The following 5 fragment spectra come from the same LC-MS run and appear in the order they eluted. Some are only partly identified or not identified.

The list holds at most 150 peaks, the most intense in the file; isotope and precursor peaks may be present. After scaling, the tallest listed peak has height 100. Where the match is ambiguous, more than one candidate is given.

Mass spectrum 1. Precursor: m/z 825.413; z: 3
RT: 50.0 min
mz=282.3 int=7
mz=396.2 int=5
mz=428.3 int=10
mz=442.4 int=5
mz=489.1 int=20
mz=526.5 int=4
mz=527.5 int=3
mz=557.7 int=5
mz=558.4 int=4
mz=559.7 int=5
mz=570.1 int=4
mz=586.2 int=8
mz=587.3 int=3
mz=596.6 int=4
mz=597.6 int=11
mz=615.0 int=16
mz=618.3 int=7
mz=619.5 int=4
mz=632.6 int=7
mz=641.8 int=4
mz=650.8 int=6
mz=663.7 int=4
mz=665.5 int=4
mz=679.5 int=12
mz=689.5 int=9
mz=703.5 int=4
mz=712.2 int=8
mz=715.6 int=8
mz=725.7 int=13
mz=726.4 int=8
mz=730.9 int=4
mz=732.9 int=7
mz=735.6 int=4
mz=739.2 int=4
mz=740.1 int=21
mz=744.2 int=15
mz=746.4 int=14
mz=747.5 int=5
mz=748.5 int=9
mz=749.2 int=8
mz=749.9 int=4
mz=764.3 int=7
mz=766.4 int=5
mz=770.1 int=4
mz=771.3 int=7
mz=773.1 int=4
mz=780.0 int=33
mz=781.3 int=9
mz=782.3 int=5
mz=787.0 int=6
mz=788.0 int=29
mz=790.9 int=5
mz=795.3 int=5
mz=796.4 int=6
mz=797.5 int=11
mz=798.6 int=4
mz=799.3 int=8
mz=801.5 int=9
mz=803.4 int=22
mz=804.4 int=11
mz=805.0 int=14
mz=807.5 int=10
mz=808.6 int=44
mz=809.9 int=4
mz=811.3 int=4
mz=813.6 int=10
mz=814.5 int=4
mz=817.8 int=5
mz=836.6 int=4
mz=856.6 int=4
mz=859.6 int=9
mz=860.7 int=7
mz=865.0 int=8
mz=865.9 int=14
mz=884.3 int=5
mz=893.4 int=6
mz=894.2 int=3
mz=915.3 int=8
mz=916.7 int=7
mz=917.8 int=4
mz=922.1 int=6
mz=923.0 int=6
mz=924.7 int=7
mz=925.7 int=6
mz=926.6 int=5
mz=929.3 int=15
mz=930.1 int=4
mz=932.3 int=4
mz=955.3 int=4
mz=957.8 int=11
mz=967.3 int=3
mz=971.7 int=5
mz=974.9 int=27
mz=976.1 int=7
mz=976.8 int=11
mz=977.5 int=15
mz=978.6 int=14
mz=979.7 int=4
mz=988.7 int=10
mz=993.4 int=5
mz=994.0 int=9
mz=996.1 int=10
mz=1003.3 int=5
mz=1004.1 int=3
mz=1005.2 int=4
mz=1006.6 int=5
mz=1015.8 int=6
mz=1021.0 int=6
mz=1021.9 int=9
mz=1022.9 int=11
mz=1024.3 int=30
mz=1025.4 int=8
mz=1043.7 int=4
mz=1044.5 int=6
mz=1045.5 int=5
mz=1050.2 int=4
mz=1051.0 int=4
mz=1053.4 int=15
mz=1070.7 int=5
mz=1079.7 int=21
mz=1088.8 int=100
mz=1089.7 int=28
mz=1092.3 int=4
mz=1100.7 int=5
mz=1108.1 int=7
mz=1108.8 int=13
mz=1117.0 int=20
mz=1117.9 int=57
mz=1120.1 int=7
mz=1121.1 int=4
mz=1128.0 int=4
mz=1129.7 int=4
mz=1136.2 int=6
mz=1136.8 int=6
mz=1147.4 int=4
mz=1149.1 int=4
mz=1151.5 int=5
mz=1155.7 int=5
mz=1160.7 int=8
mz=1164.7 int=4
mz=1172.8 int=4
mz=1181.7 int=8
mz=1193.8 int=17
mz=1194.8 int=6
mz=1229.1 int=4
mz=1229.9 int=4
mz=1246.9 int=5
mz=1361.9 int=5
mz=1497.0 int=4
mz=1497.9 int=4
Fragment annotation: {"428.3": "b3", "615.0": "b10++ or y11-H2O++", "679.5": "b11++", "744.2": "b12++", "746.4": "y7", "747.5": "y7 13C", "781.3": "y14++", "799.3": "b13-H2O++", "808.6": "b13++", "859.6": "y8 or y15++", "957.8": "b16++", "974.9": "y17++", "988.7": "y9", "1021.9": "b17++", "1024.3": "y18++", "1079.7": "y19-H2O++", "1088.8": "y19++", "1117.9": "y10"}
Matches: {"[Carbamidomethyl]-IKEVTERAEDEEEINAELTAK": "uncertain", "IK[Carbamidomethyl]EVTERAEDEEEINAELTAK": "outside chance"}
Too few site-determining ions to place the modification firmly.

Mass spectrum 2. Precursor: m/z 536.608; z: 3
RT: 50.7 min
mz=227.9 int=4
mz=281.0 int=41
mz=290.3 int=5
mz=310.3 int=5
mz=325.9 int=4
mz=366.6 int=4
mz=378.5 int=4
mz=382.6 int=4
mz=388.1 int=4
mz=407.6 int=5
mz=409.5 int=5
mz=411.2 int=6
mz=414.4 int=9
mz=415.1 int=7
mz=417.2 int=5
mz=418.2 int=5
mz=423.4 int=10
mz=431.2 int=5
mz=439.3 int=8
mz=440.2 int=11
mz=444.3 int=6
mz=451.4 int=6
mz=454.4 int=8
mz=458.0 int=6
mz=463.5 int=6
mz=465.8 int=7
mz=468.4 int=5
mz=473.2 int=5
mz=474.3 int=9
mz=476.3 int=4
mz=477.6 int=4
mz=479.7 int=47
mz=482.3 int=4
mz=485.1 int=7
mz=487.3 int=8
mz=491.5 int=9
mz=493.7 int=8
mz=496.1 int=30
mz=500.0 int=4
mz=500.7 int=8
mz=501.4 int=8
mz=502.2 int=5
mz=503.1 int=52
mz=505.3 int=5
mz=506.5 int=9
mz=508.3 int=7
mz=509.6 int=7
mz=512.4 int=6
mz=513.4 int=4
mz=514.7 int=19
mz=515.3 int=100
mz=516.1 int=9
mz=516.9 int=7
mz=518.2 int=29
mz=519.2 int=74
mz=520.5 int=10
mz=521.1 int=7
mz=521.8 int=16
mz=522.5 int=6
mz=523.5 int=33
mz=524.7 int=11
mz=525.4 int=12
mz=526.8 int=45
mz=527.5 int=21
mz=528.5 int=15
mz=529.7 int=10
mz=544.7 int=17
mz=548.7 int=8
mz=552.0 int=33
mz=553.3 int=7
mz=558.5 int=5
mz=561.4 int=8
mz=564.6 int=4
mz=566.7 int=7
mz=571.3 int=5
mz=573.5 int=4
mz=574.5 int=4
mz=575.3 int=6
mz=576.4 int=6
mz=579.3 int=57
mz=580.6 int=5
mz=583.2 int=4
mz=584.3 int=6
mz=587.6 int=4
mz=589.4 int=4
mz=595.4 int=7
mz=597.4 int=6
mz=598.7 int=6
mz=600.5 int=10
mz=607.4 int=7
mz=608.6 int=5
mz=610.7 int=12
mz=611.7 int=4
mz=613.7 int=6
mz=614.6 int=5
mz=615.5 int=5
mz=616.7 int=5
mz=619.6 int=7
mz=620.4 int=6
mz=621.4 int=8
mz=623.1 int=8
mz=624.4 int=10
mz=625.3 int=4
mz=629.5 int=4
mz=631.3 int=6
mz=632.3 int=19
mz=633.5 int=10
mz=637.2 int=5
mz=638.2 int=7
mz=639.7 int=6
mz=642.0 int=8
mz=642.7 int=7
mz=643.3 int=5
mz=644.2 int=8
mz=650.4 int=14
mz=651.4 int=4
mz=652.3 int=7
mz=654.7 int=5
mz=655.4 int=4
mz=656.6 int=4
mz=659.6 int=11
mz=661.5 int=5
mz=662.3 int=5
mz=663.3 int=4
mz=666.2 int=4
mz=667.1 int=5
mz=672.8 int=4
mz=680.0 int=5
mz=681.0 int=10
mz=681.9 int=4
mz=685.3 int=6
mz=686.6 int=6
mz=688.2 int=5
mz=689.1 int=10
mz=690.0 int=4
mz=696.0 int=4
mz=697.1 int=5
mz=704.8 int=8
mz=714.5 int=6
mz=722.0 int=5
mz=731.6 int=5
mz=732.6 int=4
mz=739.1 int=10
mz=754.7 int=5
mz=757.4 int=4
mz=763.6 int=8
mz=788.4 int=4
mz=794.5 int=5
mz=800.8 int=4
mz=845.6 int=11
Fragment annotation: {"281.0": "b4++", "414.4": "b7-H2O++ or b3-NH3", "423.4": "b7++", "431.2": "b3", "479.7": "b8++", "482.3": "y4", "515.3": "b9++", "579.3": "y5", "632.3": "y6-H2O", "633.5": "y6-H2O 13C", "650.4": "y6", "651.4": "y6 13C", "763.6": "y7", "845.6": "b7"}
Matches: {"[Carbamyl]-MQKEITALAPSTM[Oxidation]K": "favoured", "MQK[Carbamyl]EITALAPSTM[Oxidation]K": "outside chance"}
Too few site-determining ions to place the modification firmly.

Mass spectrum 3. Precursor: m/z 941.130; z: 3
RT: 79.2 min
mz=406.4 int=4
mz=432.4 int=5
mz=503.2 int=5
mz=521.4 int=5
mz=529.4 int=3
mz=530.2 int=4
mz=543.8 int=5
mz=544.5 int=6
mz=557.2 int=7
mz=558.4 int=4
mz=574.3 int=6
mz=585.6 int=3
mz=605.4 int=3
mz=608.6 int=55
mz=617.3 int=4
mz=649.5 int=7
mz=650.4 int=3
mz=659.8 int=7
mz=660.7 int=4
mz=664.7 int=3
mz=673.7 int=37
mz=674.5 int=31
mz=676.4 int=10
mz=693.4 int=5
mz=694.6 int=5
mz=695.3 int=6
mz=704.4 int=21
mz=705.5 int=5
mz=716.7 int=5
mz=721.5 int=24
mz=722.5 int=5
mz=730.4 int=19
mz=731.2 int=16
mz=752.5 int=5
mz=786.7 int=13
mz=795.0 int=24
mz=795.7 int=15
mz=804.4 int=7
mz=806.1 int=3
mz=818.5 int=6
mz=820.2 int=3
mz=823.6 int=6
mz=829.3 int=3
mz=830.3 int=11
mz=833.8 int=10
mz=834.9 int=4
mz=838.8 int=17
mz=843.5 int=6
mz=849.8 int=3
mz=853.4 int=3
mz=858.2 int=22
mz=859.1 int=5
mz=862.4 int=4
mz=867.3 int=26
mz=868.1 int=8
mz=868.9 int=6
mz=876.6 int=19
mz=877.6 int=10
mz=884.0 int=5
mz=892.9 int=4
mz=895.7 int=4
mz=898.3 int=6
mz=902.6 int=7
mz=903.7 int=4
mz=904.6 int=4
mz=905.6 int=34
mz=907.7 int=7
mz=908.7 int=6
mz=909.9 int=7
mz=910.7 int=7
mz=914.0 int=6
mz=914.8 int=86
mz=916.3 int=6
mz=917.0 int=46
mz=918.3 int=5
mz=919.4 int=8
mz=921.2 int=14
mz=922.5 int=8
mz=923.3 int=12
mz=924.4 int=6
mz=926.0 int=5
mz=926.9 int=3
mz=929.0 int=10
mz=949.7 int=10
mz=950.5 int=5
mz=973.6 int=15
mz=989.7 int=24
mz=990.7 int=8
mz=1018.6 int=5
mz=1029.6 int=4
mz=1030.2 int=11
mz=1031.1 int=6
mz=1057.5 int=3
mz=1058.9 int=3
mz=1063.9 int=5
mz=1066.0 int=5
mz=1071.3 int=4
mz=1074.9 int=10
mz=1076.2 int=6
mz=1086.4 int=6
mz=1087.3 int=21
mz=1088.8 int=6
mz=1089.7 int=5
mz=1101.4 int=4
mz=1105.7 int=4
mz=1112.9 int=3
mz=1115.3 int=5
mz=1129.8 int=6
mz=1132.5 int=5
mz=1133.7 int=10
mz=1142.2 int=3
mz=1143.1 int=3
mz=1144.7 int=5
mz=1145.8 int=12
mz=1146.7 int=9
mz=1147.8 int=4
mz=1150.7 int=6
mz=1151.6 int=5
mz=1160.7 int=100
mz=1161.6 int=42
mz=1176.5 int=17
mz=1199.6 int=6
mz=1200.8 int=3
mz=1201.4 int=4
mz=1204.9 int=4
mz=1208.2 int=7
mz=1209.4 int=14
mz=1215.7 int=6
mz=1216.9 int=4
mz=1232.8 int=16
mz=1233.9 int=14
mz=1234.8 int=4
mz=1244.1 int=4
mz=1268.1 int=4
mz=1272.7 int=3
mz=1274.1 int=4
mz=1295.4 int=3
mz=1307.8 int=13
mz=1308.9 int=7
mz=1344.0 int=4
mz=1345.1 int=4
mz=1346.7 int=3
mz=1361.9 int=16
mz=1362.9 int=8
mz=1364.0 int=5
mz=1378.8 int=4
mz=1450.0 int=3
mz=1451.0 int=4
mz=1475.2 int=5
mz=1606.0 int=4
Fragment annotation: none made
Matches: unknown

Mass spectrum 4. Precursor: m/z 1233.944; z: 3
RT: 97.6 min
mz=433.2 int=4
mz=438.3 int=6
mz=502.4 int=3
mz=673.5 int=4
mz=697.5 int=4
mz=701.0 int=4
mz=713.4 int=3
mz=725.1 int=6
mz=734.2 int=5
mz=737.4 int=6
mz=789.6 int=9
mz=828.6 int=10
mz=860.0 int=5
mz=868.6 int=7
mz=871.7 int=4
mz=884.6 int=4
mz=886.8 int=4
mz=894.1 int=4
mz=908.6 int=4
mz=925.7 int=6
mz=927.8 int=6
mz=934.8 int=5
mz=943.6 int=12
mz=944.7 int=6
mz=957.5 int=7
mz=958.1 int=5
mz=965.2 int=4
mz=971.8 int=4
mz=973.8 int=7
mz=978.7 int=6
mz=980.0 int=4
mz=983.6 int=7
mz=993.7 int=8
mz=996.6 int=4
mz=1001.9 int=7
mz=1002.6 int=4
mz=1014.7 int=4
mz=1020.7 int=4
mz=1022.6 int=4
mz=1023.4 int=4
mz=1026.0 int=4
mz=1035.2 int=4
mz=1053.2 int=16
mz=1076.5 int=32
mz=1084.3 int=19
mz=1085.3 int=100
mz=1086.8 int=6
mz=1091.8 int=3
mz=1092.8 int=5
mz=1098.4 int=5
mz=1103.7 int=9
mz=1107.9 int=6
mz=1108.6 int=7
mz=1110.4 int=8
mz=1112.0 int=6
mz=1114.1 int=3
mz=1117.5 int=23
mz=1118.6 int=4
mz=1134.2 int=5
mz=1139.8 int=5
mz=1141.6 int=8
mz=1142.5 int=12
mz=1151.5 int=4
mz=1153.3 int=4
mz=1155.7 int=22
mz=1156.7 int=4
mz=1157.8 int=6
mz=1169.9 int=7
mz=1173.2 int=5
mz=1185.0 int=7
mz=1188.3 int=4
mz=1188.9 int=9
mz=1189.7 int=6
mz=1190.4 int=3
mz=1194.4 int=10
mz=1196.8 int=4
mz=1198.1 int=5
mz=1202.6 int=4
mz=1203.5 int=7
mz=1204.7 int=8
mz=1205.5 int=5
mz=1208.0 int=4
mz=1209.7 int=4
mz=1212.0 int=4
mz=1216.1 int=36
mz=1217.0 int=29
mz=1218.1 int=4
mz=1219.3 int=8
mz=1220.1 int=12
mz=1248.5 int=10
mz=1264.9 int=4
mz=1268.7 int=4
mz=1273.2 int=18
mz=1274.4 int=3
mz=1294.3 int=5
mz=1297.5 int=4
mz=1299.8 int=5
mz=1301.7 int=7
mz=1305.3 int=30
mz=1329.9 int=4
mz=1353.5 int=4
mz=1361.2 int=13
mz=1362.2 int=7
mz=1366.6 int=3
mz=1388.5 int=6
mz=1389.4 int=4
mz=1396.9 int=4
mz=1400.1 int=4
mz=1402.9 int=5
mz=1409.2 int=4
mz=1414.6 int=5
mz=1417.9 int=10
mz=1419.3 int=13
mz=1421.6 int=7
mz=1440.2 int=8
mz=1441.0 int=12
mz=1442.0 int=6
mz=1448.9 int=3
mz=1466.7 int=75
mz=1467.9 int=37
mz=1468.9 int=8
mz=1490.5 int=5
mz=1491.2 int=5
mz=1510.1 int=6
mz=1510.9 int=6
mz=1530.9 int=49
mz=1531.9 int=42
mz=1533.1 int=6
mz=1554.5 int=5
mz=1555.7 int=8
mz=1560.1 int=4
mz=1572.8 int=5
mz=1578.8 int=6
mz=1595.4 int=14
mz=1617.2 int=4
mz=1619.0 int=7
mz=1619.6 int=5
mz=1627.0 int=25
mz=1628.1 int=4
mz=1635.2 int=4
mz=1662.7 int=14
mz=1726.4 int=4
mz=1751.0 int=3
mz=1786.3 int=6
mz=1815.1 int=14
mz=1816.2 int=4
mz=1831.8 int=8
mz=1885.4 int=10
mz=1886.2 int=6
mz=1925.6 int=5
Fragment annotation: {"737.4": "y6", "983.6": "y8", "1053.2": "b21++", "1076.5": "y20-H2O++", "1084.3": "y9", "1085.3": "y31+++ or y20++", "1117.5": "b22++", "1142.5": "y21++", "1155.7": "y10", "1156.7": "y10 13C", "1204.7": "b12", "1205.5": "b12 13C", "1216.1": "b24++", "1220.1": "y22++", "1248.5": "y23++", "1268.7": "y11", "1273.2": "b25++", "1305.3": "y24++", "1417.9": "b14", "1441.0": "y27++", "1466.7": "y13", "1467.9": "y13 13C", "1530.9": "b15", "1531.9": "b15 13C", "1627.0": "y31++", "1662.7": "y32++"}
Matches: {"FTQAGSEVSALLGRIPSAVGYQ[Deamidated]PTLATDMGTM[Oxidation]QER": "uncertain", "FTQAGSEVSALLGR[Deamidated]IPSAVGYQPTLATDMGTM[Oxidation]QER": "outside chance", "FTQAGSEVSALLGRIPSAVGYQ[Deamidated]PTLATDM[Oxidation]GTMQER": "outside chance"}
Too few site-determining ions to place the modification firmly.

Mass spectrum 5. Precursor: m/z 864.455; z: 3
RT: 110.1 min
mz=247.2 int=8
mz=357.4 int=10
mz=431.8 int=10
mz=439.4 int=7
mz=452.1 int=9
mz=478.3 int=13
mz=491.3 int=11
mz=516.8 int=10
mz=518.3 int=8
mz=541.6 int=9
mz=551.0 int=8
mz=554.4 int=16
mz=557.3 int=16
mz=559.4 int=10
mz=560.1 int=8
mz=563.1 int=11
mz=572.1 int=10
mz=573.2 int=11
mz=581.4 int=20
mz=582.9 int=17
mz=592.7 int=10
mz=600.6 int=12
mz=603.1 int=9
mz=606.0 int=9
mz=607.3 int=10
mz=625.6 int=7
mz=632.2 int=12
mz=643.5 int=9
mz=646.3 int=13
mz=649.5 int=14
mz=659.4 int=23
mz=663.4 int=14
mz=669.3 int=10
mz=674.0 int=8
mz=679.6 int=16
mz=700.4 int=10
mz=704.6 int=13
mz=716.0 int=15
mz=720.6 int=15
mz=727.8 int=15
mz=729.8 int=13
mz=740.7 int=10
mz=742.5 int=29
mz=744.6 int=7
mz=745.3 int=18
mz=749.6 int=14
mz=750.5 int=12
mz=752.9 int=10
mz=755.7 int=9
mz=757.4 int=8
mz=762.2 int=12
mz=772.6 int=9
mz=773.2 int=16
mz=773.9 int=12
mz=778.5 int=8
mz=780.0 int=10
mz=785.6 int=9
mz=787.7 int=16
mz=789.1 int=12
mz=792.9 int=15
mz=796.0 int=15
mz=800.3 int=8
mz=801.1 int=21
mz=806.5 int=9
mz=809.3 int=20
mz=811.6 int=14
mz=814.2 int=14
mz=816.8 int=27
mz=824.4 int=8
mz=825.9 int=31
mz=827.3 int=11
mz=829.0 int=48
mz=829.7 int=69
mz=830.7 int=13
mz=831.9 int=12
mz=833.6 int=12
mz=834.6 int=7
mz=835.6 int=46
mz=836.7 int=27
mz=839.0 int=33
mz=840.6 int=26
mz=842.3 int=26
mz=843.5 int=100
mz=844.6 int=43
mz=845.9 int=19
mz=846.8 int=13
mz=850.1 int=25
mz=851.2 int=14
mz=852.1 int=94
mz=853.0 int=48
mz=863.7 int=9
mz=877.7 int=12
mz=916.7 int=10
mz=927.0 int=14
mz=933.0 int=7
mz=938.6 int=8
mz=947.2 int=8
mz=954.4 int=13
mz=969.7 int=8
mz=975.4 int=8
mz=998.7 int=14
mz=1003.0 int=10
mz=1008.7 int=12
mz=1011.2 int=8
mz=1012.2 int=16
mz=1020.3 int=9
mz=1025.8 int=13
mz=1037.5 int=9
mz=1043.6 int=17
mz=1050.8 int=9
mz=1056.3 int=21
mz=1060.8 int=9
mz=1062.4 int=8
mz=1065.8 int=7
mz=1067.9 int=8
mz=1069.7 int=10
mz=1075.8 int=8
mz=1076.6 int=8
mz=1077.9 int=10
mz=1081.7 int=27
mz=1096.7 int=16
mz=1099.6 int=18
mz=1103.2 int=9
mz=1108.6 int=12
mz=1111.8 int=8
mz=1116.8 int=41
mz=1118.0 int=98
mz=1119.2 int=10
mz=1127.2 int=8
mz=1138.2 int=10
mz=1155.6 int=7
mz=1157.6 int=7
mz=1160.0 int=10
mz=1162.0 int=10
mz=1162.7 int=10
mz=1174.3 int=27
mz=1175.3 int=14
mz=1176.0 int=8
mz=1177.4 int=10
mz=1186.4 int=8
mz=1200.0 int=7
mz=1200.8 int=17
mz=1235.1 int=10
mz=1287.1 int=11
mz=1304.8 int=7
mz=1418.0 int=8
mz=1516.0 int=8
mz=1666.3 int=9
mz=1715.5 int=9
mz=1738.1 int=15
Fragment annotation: none made
Matches: unassigned

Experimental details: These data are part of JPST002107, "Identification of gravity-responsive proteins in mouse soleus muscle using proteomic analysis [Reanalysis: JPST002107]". The sample comes from Mus musculus. enzyme=trypsin. Precursors were fragmented using CID; instrument: LTQ Orbitrap Elite. Expect fragment mass errors of up to 0.5 m/z.